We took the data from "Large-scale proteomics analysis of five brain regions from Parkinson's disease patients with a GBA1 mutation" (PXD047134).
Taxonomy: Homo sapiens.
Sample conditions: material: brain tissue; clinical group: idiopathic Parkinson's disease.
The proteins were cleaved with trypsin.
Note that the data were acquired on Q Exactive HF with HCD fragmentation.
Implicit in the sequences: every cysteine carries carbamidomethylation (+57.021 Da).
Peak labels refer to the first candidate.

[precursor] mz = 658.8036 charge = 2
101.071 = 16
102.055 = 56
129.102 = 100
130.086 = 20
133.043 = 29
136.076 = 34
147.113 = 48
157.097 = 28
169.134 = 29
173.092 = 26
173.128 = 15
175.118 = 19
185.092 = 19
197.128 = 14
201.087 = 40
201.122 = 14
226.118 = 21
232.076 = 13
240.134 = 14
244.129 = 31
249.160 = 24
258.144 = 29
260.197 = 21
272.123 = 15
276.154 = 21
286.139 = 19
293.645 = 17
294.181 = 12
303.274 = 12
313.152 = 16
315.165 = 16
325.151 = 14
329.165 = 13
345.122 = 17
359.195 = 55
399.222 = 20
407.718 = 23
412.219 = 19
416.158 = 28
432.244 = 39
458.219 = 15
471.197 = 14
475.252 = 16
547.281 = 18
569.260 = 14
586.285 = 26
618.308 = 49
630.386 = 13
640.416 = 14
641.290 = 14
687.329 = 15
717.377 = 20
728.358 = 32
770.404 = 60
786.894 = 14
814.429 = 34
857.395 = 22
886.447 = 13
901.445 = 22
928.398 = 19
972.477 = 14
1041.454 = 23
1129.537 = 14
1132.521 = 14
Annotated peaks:
y1 +K	147.113
y3 +PD	359.195
y7	770.404
y8 +M	901.445
y9 +A	972.477
y10 +C	1132.521
b2 +SP	185.092
b3 +C	345.122
b4 +A	416.158
y1-H2O	129.102
y1-NH3	130.086
y2-H2O	244.129
a2	157.097
PSQ internal	313.152
SQV internal	315.165
PSQV internal	412.219
imm. Q	101.071
imm. C(cam)	133.043
Best match: SPCAMPSQVPDK
Assignment confidence: 0.99
Next best: none
Chemical formula: C54H89N15O19S2 | Explained intensity: 36% | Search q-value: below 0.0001 | Protein: Astrotactin-1 (ASTN1, O14525) | Location: 1099-1110 | Observed mass: 1315.593 Da | Residues the ladder does not order: S1-P2, P6-V9, P10-D11